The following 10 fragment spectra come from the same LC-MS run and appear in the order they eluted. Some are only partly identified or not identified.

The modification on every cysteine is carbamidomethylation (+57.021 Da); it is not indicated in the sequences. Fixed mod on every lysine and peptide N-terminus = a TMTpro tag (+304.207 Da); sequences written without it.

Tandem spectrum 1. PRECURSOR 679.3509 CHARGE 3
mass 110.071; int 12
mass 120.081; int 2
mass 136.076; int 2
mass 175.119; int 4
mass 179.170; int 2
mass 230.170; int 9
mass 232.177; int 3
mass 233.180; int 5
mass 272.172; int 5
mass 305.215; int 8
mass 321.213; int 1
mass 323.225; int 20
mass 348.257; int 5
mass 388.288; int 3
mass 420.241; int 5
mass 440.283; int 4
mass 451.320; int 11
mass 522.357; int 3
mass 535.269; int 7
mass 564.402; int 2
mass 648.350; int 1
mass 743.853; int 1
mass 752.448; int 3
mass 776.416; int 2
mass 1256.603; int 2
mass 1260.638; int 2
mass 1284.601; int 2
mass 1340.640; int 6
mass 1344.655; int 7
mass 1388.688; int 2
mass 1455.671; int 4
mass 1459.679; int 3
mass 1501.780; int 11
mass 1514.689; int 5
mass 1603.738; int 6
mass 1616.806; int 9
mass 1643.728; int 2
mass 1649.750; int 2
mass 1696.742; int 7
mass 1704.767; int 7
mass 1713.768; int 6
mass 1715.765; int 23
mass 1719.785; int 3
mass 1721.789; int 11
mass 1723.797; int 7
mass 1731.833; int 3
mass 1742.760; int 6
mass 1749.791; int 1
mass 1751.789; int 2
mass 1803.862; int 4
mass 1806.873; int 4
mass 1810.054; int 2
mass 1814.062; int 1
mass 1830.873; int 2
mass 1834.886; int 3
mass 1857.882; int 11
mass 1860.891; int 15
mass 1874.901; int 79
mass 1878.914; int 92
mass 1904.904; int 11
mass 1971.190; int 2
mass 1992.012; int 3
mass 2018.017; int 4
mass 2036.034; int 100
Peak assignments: 451.320: y1 +K, 522.357: y2 +A, 752.448: y4 +TE, 1260.638: y9, 1388.688: y10 +Q, 1501.780: y11 +L, 1616.806: y12 +D, 420.241: b1 +D, 535.269: b2 +D, 648.350: b3 +L, 776.416: b4 +Q, 1284.601: b9, 1514.689: b11 +TE, 1256.603: a9, 2036.034: precursor, 305.215: tag ion
Plausible peptides:
1) DDLQGTQAETEAK + a sodium ion in place of a proton (+21.982 Da) (site open) - 40%
Observed mass: 2035.031 Da

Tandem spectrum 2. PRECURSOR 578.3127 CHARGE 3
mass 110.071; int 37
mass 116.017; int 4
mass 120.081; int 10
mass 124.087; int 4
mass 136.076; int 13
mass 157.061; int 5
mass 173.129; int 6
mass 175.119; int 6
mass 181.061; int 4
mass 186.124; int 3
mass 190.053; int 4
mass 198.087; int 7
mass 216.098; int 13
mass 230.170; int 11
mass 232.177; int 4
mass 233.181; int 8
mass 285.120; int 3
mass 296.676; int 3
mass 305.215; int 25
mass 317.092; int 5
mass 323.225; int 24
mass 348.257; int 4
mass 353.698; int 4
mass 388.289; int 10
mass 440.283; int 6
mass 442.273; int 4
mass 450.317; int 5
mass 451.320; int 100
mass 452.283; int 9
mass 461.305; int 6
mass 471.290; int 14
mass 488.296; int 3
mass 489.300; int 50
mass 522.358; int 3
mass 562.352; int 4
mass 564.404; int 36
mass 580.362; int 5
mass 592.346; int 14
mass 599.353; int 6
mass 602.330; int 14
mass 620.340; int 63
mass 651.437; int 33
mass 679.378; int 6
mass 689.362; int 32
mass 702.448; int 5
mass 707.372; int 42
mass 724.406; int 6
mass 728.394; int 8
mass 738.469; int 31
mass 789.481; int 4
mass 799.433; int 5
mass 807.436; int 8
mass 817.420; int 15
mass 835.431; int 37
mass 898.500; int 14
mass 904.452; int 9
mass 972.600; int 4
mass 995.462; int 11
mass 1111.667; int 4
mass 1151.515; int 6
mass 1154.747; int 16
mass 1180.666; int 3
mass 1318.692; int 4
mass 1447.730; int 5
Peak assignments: 451.320: y1 +K, 564.404: y2 +L, 651.437: y3 +S, 738.469: y4 +S, 898.500: y5 +C, 489.300: b2 +PS, 620.340: b3 +M, 707.372: b4 +S, 835.431: b5 +Q, 995.462: b6 +C, 471.290: b2-H2O, 602.330: b3-H2O, 689.362: b4-H2O, 817.420: b5-H2O, 1151.515: b8-H2O, 461.305: a2, 592.346: a3, 679.378: a4, 807.436: a5, 198.087: internal SQ-H2O, 216.098: internal SQ, 305.215: tag ion
Plausible peptides:
1) PSMSQCSSLK - 99%
Theoretical neutral mass: 1731.9145 Da
Error: +1.0 ppm
Explained intensity: 67%
Observed mass: 1731.916 Da

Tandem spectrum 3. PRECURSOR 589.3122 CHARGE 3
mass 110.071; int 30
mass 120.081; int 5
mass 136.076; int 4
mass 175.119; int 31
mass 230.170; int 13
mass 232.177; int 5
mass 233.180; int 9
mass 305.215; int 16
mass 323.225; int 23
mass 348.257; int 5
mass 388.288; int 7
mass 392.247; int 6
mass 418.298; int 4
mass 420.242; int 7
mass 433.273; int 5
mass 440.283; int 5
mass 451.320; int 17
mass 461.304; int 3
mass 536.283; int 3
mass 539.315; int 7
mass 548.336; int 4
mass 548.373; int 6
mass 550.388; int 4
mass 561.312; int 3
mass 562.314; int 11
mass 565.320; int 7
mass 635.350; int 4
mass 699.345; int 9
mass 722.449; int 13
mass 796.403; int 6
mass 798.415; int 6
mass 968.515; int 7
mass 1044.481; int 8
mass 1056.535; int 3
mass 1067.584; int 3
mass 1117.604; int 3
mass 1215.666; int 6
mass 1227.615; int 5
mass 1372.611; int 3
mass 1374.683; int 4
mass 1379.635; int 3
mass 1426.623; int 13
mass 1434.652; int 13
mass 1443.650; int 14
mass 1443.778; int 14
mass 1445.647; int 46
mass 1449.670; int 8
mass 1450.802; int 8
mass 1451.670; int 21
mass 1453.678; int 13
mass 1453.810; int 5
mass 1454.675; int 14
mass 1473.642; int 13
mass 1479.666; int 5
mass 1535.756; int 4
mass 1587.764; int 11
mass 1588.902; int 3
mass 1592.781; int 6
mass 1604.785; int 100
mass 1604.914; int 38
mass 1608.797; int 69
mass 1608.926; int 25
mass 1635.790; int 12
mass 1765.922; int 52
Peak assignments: 175.119: y1 +R, 722.449: y3 +KD, 968.515: y5 +MD, 1067.584: y6 +V, 1227.615: y7 +C, 1374.683: y8 +F, 392.247: b1 +S, 539.315: b2 +F, 699.345: b3 +C, 798.415: b4 +V, 1044.481: b6 +MD, 796.403: b8++ +KD, 1765.922: precursor, 120.081: imm. F, 305.215: tag ion
Plausible peptides:
1) SFCVMDKDR - 85%
Theoretical neutral mass: 1764.9148 Da
Error: -0.0 ppm
Explained intensity: 21%
Observed mass: 1764.915 Da

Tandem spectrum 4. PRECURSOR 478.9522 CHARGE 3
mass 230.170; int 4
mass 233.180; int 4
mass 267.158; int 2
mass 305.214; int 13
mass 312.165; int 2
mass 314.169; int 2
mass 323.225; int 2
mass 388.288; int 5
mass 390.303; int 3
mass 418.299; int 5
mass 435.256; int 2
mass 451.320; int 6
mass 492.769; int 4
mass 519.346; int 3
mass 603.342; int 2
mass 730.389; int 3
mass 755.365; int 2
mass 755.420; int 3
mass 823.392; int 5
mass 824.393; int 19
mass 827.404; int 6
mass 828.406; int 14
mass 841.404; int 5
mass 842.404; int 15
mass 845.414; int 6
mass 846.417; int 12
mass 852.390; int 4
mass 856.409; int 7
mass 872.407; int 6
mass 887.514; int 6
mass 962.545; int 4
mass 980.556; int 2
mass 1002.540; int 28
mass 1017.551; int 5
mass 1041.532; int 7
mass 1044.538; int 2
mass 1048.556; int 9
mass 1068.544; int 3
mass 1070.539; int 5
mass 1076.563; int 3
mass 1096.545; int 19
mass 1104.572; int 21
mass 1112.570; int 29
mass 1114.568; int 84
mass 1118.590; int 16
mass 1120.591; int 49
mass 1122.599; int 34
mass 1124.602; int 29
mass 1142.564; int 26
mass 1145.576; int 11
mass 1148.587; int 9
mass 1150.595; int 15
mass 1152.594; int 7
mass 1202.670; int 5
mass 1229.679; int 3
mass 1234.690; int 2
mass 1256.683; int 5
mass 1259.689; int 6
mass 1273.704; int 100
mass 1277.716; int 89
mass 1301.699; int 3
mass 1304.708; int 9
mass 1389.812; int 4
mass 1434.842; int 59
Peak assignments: none made
Plausible peptides: no confident match
Observed mass: 1433.835 Da

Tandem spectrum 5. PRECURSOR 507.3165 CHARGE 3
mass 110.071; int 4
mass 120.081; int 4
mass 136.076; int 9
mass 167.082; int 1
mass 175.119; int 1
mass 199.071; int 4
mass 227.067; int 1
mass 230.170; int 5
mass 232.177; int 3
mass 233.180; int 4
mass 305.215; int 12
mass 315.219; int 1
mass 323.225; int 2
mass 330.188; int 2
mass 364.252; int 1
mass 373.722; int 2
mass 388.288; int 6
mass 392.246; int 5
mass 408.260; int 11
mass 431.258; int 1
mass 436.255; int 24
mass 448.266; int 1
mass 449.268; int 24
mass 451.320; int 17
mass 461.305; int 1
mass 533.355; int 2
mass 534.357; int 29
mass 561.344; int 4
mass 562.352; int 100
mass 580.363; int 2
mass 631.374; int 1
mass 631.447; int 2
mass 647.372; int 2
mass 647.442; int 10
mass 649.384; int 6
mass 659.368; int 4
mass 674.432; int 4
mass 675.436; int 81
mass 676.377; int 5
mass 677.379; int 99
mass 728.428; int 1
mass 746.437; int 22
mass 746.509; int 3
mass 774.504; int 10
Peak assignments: 451.320: y1 +K, 580.363: y2 +E, 649.384: y3 +S[Dehydrated], 746.437: y4 +P, 373.722: y4++, 392.246: b1 +S, 449.268: b2 +G, 562.352: b3 +I, 675.436: b4 +L, 774.504: b5 +V, 631.374: y3-H2O, 728.428: y4-H2O, 431.258: b2-H2O, 364.252: a1, 534.357: a3, 647.442: a4, 746.509: a5, 167.082: internal PS[Dehydrated], 199.071: internal S[Dehydrated]E, 305.215: tag ion
Plausible peptides:
1) SGILVPS[Dehydrated]EK - 90%
Theoretical neutral mass: 1518.9267 Da
Error: +0.7 ppm
Explained intensity: 62%
Observed mass: 1518.928 Da

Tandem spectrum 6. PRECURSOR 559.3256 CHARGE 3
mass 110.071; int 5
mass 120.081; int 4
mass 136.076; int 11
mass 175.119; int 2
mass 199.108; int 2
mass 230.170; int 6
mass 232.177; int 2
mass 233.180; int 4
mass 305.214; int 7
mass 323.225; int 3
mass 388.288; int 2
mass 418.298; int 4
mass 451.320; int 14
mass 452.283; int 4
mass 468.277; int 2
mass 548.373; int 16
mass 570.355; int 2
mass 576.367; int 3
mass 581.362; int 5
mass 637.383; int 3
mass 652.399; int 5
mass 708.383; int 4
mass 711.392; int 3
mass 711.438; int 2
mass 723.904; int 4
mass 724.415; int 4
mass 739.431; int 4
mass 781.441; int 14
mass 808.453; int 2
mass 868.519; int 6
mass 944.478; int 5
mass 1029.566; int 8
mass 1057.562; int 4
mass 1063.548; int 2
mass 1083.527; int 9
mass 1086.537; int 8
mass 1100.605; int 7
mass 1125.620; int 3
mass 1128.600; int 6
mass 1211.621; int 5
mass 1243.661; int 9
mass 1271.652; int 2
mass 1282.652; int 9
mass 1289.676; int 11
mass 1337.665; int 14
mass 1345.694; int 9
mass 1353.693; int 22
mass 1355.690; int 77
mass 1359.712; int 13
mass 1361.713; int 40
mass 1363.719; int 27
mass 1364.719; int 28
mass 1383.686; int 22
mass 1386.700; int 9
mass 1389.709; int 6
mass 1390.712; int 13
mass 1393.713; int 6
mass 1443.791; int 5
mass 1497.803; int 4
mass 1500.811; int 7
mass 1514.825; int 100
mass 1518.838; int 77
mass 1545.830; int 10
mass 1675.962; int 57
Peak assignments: none made
Plausible peptides: unknown
Observed mass: 1674.955 Da

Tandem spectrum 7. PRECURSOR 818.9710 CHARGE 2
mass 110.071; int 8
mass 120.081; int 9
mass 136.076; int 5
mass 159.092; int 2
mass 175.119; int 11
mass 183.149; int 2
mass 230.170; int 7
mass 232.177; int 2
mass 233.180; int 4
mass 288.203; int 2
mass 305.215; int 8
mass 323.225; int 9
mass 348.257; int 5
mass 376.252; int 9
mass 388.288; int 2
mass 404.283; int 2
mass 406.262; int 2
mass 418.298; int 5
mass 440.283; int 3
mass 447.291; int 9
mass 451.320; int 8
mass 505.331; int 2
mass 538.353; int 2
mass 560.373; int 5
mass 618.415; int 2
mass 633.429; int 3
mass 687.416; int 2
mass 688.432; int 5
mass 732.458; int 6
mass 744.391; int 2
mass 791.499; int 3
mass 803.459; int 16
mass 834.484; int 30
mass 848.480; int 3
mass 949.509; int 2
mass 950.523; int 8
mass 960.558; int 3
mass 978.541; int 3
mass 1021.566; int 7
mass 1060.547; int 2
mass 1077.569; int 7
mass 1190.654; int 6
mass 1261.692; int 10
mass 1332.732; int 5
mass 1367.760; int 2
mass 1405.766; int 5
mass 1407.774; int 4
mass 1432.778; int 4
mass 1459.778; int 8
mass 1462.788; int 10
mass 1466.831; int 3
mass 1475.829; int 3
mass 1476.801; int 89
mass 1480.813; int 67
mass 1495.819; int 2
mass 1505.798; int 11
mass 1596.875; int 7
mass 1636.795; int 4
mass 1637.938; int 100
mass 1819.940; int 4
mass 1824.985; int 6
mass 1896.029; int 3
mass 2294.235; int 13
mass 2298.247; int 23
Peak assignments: 175.119: y1 +R, 288.203: y2 +L, 687.416: y6, 834.484: y7 +F, 949.509: y8 +D, 1077.569: y9 +Q, 1190.654: y10 +L, 1261.692: y11 +A, 376.252: b1 +A, 447.291: b2 +A, 560.373: b3 +L, 688.432: b4 +Q, 803.459: b5 +D, 950.523: b6 +F, 1021.566: b7 +A, 1060.547: y9-NH3, 348.257: a1, 120.081: imm. F, 305.215: tag ion
Plausible peptides:
1) AALQDFAQVTLR - 99%
Theoretical neutral mass: 1635.9269 Da
Error: +0.3 ppm
Explained intensity: 25%
Observed mass: 1635.927 Da

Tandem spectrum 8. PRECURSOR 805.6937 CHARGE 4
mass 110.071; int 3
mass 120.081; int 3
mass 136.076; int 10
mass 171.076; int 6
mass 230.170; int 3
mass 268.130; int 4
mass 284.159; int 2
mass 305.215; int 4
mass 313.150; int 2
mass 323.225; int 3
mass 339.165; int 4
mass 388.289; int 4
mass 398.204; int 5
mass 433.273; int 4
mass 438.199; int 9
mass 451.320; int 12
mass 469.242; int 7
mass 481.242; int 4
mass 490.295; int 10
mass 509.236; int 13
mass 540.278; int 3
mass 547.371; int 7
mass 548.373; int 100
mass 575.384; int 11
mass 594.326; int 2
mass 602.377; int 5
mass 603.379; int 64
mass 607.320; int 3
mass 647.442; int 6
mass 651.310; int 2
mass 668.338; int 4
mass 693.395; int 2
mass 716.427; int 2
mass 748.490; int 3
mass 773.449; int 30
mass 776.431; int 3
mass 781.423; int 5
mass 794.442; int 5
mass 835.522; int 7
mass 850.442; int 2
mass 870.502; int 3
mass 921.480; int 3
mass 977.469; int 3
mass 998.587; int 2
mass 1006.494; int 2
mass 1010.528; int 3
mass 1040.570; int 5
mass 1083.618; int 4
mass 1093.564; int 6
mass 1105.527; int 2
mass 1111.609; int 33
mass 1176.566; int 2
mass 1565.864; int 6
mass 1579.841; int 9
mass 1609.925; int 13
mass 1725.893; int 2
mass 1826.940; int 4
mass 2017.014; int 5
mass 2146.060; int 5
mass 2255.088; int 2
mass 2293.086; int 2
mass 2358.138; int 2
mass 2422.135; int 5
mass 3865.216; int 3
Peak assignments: 451.320: y1 +K, 548.373: y2 +P, 647.442: y3 +V, 748.490: y4 +T, 835.522: y5 +S, 998.587: y6 +Y, 433.273: b1 +Q, 490.295: b2 +G, 603.379: b3 +L, 716.427: b4 +P[Oxidation], 773.449: b5 +G, 870.502: b6 +P, 1040.570: b8 +P[Oxidation]G, 1111.609: b9 +A, 1579.841: b14, 575.384: a3, 1083.618: a9, 171.076: internal P[Oxidation]G, 268.130: internal P[Oxidation]GP, 284.159: internal GLP[Oxidation], 339.165: internal PP[Oxidation]GA, 398.204: internal P[Oxidation]GLN, 438.199: internal P[Oxidation]GPP[Oxidation]G, 469.242: internal P[Oxidation]GLNA, 509.236: internal P[Oxidation]GPP[Oxidation]GA, 540.278: internal P[Oxidation]GLNAA, 136.076: imm. Y, 305.215: tag ion
Plausible peptides:
1) QGLP[Oxidation]GPP[Oxidation]GAP[Oxidation]GLNAAGAISAATYSTVPK - 75%
Observed mass: 3218.746 Da

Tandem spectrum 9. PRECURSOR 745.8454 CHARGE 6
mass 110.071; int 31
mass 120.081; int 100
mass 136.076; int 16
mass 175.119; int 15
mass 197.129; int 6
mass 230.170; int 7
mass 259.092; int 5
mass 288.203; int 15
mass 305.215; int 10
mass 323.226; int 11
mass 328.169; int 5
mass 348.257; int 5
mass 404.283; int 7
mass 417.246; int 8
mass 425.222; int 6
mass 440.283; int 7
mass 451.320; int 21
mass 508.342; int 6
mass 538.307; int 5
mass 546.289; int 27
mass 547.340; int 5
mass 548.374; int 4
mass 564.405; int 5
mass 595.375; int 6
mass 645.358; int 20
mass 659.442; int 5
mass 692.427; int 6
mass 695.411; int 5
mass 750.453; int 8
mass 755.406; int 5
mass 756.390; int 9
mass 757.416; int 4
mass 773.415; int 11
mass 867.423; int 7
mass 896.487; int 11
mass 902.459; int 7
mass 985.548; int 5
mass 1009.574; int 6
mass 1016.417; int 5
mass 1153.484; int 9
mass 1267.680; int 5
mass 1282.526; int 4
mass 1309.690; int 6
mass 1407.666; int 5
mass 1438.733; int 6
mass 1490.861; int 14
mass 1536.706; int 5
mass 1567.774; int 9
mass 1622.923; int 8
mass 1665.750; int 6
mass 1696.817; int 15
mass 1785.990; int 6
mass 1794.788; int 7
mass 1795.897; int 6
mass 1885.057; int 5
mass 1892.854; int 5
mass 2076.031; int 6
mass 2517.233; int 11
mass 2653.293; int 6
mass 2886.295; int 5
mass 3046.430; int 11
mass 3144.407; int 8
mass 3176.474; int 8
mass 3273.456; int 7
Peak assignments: 175.119: y1 +R, 288.203: y2 +I, 417.246: y3 +E, 546.289: y4 +E, 645.358: y5 +V, 773.415: y6 +Q, 902.459: y7 +E, 1407.666: b7, 1536.706: b8 +E, 1665.750: b9 +E, 1794.788: b10 +E, 755.406: y6-H2O, 756.390: y6-NH3, 1309.690: b7-H3PO4, 1438.733: b8-H3PO4, 1567.774: b9-H3PO4, 1696.817: b10-H3PO4, 1795.897: b11-H3PO4, 2517.233: b17-H3PO4, 3176.474: b22-H3PO4, 259.092: internal EE, 110.071: imm. H, 120.081: imm. F, 305.215: tag ion
Plausible peptides:
1) SAKDS[Phospho]DDEEEVVHVDRDHFMDEFFEQVEEIR - 45%
2) S[Phospho]AKDSDDEEEVVHVDRDHFMDEFFEQVEEIR - 40%
The doubt is over which residue is modified.
Observed mass: 4469.029 Da

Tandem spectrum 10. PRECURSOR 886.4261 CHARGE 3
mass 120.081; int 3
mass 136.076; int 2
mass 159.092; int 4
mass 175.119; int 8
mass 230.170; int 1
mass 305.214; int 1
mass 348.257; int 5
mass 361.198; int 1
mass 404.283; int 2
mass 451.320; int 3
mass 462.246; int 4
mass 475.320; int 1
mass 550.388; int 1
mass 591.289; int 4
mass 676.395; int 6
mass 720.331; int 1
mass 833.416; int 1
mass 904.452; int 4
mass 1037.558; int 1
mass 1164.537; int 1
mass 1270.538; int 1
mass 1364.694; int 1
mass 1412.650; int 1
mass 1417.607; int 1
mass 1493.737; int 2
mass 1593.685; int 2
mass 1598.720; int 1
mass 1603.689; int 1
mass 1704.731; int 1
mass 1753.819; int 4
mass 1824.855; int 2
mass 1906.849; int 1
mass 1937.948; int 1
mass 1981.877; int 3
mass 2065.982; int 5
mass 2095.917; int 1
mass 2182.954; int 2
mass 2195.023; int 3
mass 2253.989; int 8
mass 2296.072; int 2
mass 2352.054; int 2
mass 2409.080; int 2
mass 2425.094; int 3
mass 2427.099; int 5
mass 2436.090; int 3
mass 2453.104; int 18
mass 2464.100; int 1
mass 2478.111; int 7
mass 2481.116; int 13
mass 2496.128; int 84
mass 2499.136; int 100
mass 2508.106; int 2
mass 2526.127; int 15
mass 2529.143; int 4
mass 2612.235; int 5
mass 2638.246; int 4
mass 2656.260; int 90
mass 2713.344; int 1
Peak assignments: none made
Plausible peptides: no confident match
Observed mass: 2656.256 Da

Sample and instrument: Taxonomy: Rattus norvegicus. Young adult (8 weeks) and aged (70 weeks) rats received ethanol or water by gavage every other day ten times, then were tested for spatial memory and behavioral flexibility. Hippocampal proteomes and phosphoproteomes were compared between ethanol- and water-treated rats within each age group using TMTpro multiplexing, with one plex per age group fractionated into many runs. The sample: material: hippocampus; time: aged (70 weeks old at start); tmt mix: ethanol gavage and water gavage rats; fraction: 9. The proteins had been digested by trypsin. What were the spectra measured on? Q Exactive HF.